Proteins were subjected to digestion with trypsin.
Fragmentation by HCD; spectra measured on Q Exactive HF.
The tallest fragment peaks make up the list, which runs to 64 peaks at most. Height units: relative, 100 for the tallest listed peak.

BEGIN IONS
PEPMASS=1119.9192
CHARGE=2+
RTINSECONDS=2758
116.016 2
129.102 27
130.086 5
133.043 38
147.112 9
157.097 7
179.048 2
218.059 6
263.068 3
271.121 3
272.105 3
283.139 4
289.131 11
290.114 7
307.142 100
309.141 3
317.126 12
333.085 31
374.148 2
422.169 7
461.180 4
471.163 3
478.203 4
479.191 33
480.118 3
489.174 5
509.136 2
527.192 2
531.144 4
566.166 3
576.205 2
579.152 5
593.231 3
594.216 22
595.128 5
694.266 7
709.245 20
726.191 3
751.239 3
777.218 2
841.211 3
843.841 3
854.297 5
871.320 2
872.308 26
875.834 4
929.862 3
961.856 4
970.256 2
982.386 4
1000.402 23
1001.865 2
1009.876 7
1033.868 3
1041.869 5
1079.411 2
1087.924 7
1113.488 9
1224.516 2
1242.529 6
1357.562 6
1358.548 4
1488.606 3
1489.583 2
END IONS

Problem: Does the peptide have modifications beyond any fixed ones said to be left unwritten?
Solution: Yes. What should be reported: carbamidomethylation on C3, oxidation on M6, deamidation on N17 and carbamidomethylation on C18.

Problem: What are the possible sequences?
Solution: GVC[+57.0215]GDM[+15.9949]DMDEIKYDDGN[+0.9840]C[+57.0215]K
Confidence: almost certain

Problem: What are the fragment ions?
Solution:
147.112 y1
307.142 y2
422.169 y3
479.191 y4
594.216 y5
709.245 y6
872.308 y7
1000.402 y8
1113.488 y9
1242.529 y10
1357.562 y11
1488.606 y12
875.834 y14^2+
961.856 y16^2+
1041.869 y17^2+
157.097 b2
317.126 b3
374.148 b4
489.174 b5
751.239 b7
130.086 y1-NH3
290.114 y2-NH3
461.180 y4-H2O
576.205 y5-H2O
854.297 y7-H2O
982.386 y8-H2O
1224.516 y10-H2O
929.862 y16-CH4SO^2+
1009.876 y17-CH4SO^2+
471.163 b5-H2O
129.102 a2
289.131 a3
1087.924 precursor-CH4SO^2+
218.059 internal C[+57.0215]G
263.068 internal DM[+15.9949]
333.085 internal C[+57.0215]GD
480.118 internal C[+57.0215]GDM[+15.9949]
509.136 internal DM[+15.9949]DM
133.043 imm. C(cam)

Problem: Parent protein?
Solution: Receptor-like protein kinase FERONIA (FER, Q9SCZ4), residues 823 to 841; number of other genes with the same peptide: 4.

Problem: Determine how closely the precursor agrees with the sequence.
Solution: The calculated value is m/z 1119.9183, and the resulting error is +0.8 ppm.

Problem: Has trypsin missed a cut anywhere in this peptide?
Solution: Yes, 1: after K12.